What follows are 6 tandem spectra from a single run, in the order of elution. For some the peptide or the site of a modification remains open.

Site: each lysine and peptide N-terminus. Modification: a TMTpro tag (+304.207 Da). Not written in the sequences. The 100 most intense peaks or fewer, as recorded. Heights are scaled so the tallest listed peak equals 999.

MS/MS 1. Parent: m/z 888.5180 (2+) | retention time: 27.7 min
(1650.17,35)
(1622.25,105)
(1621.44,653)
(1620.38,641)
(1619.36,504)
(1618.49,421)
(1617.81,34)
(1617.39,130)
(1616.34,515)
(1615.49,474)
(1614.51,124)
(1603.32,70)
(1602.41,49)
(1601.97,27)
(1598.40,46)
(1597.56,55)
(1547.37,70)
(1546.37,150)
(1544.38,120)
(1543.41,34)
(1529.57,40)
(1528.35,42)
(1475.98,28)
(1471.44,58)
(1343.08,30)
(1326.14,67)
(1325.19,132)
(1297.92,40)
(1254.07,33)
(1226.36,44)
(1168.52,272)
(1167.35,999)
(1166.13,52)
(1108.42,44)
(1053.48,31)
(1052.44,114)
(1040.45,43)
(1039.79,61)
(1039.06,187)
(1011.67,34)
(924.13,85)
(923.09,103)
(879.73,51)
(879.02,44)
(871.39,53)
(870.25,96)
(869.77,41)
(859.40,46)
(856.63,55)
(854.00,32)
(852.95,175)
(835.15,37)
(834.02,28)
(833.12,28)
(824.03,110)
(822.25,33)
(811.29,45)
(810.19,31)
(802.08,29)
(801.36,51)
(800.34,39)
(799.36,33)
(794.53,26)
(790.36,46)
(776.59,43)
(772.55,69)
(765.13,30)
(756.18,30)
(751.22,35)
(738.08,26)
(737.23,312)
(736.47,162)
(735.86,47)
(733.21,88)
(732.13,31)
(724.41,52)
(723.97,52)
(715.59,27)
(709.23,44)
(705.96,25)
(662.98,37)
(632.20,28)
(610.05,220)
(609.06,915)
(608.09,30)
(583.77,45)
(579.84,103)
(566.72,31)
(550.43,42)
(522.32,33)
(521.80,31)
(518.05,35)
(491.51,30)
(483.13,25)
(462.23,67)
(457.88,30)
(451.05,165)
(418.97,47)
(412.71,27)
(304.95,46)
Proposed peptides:
- KGEEDSAK (65%)
Neutral mass: 1775.021 Da
Ion assignments: 451.05 y1+ | 609.06 y3+ | 610.05 y3+ 13C | 709.23 a1+ | 737.23 b1+ | 738.08 b1+ 13C | 835.15 y5-H2O+ | 923.09 b3+ | 1039.06 y7+ | 1052.44 b4+ | 1053.48 b4+ 13C | 1167.35 b5+ | 1168.52 b5+ 13C

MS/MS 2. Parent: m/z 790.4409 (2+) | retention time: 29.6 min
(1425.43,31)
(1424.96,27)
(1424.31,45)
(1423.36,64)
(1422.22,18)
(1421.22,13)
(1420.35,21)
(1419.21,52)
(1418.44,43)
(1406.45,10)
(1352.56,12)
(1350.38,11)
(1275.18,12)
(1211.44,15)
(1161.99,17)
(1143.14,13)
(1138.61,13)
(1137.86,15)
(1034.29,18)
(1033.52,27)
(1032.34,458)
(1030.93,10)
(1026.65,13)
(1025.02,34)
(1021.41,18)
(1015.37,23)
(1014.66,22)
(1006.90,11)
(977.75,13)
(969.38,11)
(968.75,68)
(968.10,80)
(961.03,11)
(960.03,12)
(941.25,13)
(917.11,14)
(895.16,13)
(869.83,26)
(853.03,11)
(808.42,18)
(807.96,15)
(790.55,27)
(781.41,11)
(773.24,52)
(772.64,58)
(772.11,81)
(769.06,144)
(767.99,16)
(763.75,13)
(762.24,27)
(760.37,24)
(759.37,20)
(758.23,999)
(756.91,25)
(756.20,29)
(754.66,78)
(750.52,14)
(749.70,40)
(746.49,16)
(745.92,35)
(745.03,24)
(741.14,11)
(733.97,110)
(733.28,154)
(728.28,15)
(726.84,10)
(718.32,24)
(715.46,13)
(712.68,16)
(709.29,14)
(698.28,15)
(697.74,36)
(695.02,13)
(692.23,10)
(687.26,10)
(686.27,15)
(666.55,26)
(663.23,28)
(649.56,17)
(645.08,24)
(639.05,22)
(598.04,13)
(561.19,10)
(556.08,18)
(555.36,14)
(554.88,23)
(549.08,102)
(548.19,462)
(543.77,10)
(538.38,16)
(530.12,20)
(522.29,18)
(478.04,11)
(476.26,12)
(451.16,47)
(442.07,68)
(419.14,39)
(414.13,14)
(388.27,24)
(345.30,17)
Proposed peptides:
- HLM[+15.9949]NTDPK (45%)
Neutral mass: 1578.867 Da
Ion assignments: 442.07 b1+ | 451.16 y1+ | 548.19 y2+ | 549.08 y2+ 13C | 663.23 y3+ | 1015.37 b6-NH3+ | 1032.34 b6+ | 1033.52 b6+ 13C

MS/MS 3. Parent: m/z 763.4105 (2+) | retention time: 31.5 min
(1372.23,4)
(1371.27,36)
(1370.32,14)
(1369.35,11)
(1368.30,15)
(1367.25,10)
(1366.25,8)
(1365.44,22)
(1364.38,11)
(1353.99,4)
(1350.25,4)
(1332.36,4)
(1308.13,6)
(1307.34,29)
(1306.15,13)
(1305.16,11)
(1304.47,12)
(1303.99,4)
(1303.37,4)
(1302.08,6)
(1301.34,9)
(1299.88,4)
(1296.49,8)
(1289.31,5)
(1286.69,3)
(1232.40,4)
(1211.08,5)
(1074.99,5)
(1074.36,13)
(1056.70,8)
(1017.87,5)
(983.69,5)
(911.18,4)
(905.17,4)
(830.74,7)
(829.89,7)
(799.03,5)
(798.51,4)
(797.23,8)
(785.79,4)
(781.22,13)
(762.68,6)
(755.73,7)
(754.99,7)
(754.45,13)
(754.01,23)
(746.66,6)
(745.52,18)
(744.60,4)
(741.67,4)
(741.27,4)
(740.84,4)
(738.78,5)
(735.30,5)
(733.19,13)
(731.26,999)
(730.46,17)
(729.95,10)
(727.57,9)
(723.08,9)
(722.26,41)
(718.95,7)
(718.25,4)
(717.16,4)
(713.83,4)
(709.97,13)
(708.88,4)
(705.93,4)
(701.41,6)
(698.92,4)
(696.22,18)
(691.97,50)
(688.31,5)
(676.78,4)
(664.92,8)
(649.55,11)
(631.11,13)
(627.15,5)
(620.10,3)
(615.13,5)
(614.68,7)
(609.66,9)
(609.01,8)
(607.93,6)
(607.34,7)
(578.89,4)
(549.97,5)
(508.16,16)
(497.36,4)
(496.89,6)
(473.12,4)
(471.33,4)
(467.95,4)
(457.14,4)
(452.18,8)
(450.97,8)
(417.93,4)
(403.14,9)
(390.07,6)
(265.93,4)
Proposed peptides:
- M[+15.9949]YNTSTGK (60%)
Neutral mass: 1524.806 Da
Ion assignments: 754.01 parent-H2O++

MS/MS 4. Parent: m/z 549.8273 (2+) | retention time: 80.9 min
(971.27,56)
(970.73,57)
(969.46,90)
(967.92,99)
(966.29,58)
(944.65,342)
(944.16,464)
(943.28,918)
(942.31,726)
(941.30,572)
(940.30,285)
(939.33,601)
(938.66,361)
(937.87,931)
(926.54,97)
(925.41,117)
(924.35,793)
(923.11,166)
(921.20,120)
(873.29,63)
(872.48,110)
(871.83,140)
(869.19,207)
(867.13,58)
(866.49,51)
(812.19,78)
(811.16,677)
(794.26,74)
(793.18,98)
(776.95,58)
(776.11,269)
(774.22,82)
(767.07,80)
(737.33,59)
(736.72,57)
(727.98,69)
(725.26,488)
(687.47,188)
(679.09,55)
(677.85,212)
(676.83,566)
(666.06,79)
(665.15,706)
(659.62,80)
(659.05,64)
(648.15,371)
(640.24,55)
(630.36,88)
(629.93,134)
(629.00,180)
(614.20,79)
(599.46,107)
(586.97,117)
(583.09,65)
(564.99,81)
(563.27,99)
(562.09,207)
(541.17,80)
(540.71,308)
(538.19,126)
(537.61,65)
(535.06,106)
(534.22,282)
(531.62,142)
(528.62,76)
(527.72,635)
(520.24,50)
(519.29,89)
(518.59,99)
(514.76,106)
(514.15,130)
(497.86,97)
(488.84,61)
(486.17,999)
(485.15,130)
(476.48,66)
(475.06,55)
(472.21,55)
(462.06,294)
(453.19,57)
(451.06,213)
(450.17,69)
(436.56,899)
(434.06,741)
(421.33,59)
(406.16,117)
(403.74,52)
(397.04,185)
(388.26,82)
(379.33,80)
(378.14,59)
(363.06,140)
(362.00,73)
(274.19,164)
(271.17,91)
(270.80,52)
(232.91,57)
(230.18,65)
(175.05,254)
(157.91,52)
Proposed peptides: unassigned
Neutral mass: 1097.640 Da

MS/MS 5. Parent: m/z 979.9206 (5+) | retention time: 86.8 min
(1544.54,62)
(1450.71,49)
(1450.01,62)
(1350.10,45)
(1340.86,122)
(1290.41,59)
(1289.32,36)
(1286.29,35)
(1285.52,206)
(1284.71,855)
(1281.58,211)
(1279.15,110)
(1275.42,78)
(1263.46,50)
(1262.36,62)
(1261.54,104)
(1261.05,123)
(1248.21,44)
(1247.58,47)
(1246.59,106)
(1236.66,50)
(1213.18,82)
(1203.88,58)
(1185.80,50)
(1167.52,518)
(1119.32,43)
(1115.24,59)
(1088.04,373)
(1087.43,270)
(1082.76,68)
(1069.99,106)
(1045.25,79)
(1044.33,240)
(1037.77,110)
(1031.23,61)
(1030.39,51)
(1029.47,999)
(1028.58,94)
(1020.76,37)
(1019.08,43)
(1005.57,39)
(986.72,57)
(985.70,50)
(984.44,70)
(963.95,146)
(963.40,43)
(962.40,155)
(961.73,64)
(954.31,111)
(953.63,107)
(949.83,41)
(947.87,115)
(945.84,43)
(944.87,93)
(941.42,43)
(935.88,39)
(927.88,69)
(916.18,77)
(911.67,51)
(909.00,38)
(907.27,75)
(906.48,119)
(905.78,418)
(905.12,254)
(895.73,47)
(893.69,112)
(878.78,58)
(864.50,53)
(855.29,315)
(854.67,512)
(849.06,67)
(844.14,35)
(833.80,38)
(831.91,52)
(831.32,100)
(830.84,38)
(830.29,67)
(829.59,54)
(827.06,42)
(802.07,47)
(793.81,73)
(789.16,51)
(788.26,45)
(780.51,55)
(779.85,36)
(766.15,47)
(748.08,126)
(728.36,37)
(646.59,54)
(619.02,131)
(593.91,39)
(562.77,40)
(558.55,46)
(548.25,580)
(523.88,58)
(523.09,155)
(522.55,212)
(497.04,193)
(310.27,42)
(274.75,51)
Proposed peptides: unknown
Neutral mass: 4894.567 Da

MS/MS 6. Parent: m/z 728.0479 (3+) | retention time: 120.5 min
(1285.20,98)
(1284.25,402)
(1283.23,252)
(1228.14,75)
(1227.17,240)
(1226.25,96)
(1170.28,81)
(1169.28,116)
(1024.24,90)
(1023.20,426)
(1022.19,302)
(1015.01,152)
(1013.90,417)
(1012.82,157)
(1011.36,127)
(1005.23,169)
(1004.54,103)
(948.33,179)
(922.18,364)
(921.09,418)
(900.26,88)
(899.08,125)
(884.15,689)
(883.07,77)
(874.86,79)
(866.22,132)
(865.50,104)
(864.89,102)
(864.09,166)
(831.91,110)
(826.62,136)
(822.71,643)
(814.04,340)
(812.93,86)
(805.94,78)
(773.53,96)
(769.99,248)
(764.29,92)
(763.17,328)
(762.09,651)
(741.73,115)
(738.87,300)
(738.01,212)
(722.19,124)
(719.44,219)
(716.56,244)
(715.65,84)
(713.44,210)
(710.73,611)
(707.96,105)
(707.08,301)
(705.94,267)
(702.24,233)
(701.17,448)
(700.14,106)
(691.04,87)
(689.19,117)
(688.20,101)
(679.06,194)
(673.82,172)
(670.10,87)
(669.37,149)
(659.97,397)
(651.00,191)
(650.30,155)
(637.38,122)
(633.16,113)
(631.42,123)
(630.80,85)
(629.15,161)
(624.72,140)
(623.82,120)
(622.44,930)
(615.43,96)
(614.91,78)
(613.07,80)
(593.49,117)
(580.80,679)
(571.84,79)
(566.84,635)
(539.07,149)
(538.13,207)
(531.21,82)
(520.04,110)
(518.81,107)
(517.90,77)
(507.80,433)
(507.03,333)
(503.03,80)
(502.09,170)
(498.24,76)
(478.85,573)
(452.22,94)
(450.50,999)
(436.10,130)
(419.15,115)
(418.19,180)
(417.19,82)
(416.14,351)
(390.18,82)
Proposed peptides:
- LTGGEHGGFTGYGLDQLR (90%)
Elemental formula: C90[13C]7H149N25[15N]2O30 | Precursor mass error: +3.6 ppm | Neutral mass: 2181.122 Da
Ion assignments: 416.14 y3+ | 417.19 y3+ 13C | 418.19 b1+ | 478.85 b7++ | 507.03 b8++ | 531.21 y4+ | 571.84 b9-H2O++ | 580.80 b9++ | 631.42 b10++ | 633.16 b4+ | 659.97 b11++ | 701.17 y6+ | 702.24 y6+ 13C | 710.73 y13++ | 762.09 b5+ | 763.17 b5+ 13C | 864.09 y7+ | 874.86 b15-H2O++ | 883.07 y17++ | 884.15 b15++ | 921.09 y8+ | 1004.54 b17++ | 1022.19 y9+ | 1169.28 y10+ | 1170.28 y10+ 13C | 1226.25 y11+

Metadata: Biological source: Bacillus phage SPO1. The enzyme used for digestion was trypsin. These are CID spectra acquired on Orbitrap Eclipse. Fragment masses are of low resolution, good to about 0.5 m/z.